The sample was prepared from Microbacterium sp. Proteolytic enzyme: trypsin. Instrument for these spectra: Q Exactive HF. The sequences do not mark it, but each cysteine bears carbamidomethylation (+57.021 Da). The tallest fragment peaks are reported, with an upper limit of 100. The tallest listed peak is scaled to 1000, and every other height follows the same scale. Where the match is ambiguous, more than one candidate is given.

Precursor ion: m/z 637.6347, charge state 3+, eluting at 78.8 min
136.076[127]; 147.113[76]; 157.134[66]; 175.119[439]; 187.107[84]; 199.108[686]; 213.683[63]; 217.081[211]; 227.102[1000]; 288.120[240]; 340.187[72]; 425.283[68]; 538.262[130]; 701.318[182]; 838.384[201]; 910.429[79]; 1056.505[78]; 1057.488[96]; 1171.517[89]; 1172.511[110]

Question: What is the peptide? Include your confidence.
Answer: PEISEAIDFAHYYAER (99%)

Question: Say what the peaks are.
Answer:
227.102,b(2)
199.108,a(2)
175.119,y(1)
288.120,int(SEA)
217.081,int(SE)
838.384,y(6)
538.262,y(4)
136.076,imm. Y
1172.511,y(9) iso1
1171.517,y(9)
340.187,b(3)